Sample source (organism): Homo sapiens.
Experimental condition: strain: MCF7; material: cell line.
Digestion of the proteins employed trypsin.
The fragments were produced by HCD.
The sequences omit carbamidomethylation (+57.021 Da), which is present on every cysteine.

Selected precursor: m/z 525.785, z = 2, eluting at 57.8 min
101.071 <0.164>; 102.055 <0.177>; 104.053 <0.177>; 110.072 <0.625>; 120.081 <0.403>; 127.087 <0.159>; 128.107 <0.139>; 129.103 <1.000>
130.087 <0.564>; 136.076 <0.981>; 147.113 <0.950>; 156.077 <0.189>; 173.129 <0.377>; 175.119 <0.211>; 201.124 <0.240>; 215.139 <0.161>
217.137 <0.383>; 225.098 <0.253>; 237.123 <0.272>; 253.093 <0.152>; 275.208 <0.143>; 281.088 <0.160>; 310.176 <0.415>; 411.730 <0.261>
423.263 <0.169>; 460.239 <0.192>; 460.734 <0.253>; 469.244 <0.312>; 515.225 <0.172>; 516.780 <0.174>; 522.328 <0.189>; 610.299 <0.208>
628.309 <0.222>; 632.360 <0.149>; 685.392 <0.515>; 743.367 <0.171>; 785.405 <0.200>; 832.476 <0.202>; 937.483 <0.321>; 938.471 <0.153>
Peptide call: LN(deam)HYVLYK
How sure: confident, 99%
Modifications: deamidation on N2
Molecular formula: C51H75N11O13
Calculated monoisotopic mass: 1049.5546 Da
Bond coverage: 7 of 7
Source protein: 26S proteasome non-ATPase regulatory subunit 3 (PSMD3, O43242)
Location: 108-115
Protein's organism: Homo sapiens
Fragment matches: {"y1-H2O": 129.103, "imm(Y)": 136.076, "y1": 147.113, "imm(H)": 110.072, "y1-NH3": 130.087, "y5": 685.392, "y2": 310.176, "y7": 937.483, "y7^2": 469.244, "y6^2": 411.730, "N(deam)H-CO internal": 225.098, "y7-NH3^2": 460.734, "a2": 201.124, "b5": 628.309, "b5-H2O": 610.299, "y4": 522.328, "p-H2O^2": 516.780, "N(deam)HYV internal": 515.225, "y3": 423.263, "N(deam)H internal": 253.093}